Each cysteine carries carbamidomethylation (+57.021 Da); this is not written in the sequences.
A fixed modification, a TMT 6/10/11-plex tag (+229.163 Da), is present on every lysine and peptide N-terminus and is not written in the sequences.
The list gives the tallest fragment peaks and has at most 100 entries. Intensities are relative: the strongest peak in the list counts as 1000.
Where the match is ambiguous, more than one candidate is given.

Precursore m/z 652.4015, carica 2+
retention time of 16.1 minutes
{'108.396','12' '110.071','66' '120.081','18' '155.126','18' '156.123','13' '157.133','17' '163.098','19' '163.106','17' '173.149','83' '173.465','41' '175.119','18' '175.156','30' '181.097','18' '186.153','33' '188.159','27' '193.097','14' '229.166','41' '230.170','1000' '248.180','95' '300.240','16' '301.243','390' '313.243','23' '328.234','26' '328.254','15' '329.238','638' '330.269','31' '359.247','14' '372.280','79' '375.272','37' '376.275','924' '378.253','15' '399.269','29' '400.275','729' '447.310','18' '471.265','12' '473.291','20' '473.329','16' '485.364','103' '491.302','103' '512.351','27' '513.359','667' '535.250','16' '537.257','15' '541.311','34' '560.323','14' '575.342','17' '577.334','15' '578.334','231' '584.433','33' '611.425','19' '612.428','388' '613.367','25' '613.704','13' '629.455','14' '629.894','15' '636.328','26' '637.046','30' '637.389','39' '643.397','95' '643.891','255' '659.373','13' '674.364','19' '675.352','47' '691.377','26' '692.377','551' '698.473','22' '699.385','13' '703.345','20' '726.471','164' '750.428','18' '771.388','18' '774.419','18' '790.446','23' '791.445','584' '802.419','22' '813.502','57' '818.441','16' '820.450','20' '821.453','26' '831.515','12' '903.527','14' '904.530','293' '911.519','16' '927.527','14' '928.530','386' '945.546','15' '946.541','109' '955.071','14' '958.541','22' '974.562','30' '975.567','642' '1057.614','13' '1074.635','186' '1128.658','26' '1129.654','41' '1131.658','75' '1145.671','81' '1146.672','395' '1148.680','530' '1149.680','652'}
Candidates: {"VAIVNSDK": "confident"}
Formula: C52[13C]8H104N12[15N]2O17
Calculated monoisotopic mass: 1302.7913 Da
Precursor error: -2.2 ppm
Intensity explained: 70%
Cleavages seen: 7 of 7
Protein match: Translation initiation factor RLI1 (RLI1, G0SEV9)
Residues: 8-15
Neutral mass: 1302.788 Da
Residues the ladder does not order: none
Assignments: y1 at 376.275; y2 at 491.302; y3 at 578.334; y4 at 692.377; y5 at 791.445; y6 at 904.530; y7 at 975.567; b1 at 329.238; b2 at 400.275; b3 at 513.359; b4 at 612.428; b5 at 726.471; b6 at 813.502; b7 at 928.530; y1-NH3 at 359.247; y2-H2O at 473.291; y3-H2O at 560.323; y4-H2O at 674.364; y4-NH3 at 675.352; y5-NH3 at 774.419; y7-NH3 at 958.541; a1 at 301.243; a2 at 372.280; a3 at 485.364; a4 at 584.433; a5 at 698.473; precursor-H2O++ at 643.397; precursor-NH3++ at 643.891; tag ion at 230.170

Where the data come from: Taxon: Thermochaetoides thermophila. Experimental condition: strain: CGMCC 3.17990; material: mycelium; medium: CCM medium; time: 3 days growth; temperature: 30, 50 and 55 °C mixed in one TMT set; fraction: 7. Peptides were generated by digestion with trypsin. MS instrument: Q Exactive Plus | fragmentation: HCD.